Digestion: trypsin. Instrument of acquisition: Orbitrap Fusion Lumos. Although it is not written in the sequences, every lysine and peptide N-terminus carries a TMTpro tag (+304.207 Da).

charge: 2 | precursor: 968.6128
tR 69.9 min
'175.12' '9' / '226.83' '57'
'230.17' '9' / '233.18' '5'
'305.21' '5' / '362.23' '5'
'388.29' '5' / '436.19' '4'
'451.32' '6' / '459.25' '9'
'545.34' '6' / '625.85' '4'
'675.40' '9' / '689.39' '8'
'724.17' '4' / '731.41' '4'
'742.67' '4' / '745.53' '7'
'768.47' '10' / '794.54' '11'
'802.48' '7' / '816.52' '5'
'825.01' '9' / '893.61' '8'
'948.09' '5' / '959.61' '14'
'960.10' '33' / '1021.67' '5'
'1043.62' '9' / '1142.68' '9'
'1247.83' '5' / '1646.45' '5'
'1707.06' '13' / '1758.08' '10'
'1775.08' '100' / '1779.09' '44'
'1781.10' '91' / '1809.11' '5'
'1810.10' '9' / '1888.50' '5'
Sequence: GKVQLLGSGSILR
ID confidence: very high
Modifications: only the fixed ones
Elemental formula: C74[13C]14H156N20[15N]4O23
Theoretical neutral mass: 1935.2126 Da
Precursor mass error: -0.8 ppm
Matched intensity: 27%
Precursor neutral mass: 1935.211 Da
Fragment matches:
'175.12' '9' (y1) / '226.83' '57' (unknown)
'230.17' '9' (unknown) / '233.18' '5' (unknown)
'305.21' '5' (intact tag) / '362.23' '5' (b1)
'388.29' '5' (unknown) / '436.19' '4' (unknown)
'451.32' '6' (unknown) / '459.25' '9' (unknown)
'545.34' '6' (y5) / '625.85' '4' (unknown)
'675.40' '9' (unknown) / '689.39' '8' (y7)
'724.17' '4' (unknown) / '731.41' '4' (unknown)
'742.67' '4' (unknown) / '745.53' '7' (unknown)
'768.47' '10' (b10^2) / '794.54' '11' (b2)
'802.48' '7' (y8) / '816.52' '5' (unknown)
'825.01' '9' (b11^2) / '893.61' '8' (b3)
'948.09' '5' (unknown) / '959.61' '14' (precursor-H2O^2)
'960.10' '33' (precursor-NH3^2) / '1021.67' '5' (b4)
'1043.62' '9' (y10) / '1142.68' '9' (y11)
'1247.83' '5' (b6) / '1646.45' '5' (unknown)
'1707.06' '13' (unknown) / '1758.08' '10' (unknown)
'1775.08' '100' (unknown) / '1779.09' '44' (unknown)
'1781.10' '91' (unknown) / '1809.11' '5' (unknown)
'1810.10' '9' (unknown) / '1888.50' '5' (unknown)